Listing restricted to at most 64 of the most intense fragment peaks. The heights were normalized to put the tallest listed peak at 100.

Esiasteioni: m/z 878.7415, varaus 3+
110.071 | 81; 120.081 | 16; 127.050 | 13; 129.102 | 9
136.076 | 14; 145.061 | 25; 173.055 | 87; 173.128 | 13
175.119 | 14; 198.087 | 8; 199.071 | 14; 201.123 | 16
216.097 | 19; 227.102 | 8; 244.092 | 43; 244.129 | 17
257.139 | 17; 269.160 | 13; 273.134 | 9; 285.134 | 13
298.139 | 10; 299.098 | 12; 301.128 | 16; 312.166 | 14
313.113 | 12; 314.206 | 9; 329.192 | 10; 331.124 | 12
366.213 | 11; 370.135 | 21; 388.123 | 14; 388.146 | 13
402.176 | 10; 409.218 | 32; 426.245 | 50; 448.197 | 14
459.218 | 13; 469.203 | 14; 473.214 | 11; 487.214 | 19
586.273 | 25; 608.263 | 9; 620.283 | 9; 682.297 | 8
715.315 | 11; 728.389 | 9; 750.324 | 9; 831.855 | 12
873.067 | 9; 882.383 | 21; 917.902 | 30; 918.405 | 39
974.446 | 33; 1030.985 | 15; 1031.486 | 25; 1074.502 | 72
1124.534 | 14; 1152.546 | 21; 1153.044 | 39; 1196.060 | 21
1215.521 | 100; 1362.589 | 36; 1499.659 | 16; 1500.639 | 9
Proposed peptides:
#1 DGASGVSLLATYHFP(+15.99)GGC(+57.02)IEC(+57.02)PPGR (confidence 0.70)
Peaks accounted for:
  110.071 H immonium
  120.081 F immonium
  136.076 Y immonium
  145.061 a2
  173.055 b2
  173.128 internal-SL-CO
  175.119 y1
  201.123 internal-SL
  216.097 a3
  244.092 b3
  244.129 internal-SGV
  257.139 internal-HF-CO
  273.134 internal-YH-CO
  285.134 internal-HF
  301.128 internal-YH
  312.166 y3-NH3
  313.113 b4-H2O
  314.206 internal-SLL
  329.192 y3
  331.124 b4
  370.135 b5-H2O
  388.146 b5
  402.176 internal-TYH
  409.218 y4-NH3
  426.245 y4
  448.197 internal-YHF
  459.218 a6
  469.203 b6-H2O
  473.214 internal-ATYH
  487.214 b6
  586.273 y5
  608.263 y11++
  715.315 y6
  750.324 y13++
  831.855 y14++
  873.067 precursor-NH3+++
  882.383 y15++
  917.902 y16++
  918.405 y16++ iso1
  974.446 y17++
  1030.985 y18++
  1031.486 y18++ iso1
  1074.502 y19++
  1152.546 y21++
  1153.044 y21++ iso1
  1196.060 y22++
  1215.521 y11
  1362.589 y12
  1499.659 y13

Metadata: Material from Brugia malayi was analysed. Conditions of this sample: material: whole worms; time: adult male; treatment: PNGase F deglycosylation in 18O water; extract: total tryptic peptides (no enrichment). Digestion of the proteins employed trypsin. MS/MS acquired on Q Exactive.